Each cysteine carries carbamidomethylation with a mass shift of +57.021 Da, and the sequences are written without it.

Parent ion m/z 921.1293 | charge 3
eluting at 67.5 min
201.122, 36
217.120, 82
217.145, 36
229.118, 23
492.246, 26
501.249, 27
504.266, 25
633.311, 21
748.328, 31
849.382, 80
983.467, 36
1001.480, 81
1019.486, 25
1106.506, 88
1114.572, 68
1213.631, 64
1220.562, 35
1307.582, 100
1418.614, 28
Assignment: DLGTQKEQTIVIQSNSGLTDEEIDK 99%
Explained intensity: 87% | Bonds covered: 12 of 24 | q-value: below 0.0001 | From protein: Chaperone protein DnaK (dnaK, O06942) | Residues: 460-484
Interpreted peaks: y4 (504.266), y5 (633.311), y6 (748.328), y7 (849.382), y9 (1019.486), y10 (1106.506), y11 (1220.562), y12 (1307.582), b2 (229.118), b9 (1001.480), b9++ (501.249), b10 (1114.572), b11 (1213.631), y13-NH3 (1418.614), b9-H2O (983.467), b9-H2O++ (492.246), a2 (201.122)

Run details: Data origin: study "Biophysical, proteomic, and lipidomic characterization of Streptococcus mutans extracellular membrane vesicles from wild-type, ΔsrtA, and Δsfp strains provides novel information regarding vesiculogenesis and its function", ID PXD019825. The sample comes from Streptococcus mutans serotype C. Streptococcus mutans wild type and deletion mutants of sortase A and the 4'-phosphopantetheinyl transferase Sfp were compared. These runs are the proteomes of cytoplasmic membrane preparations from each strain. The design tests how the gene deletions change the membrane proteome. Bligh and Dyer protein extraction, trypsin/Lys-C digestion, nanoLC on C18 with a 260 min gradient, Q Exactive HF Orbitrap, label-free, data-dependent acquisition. Recorded for this sample: material: cytoplasmic membrane; medium: Terleckyj defined medium; genotype: sfp deletion. Digestion protease: trypsin. MS instrument: Q Exactive HF.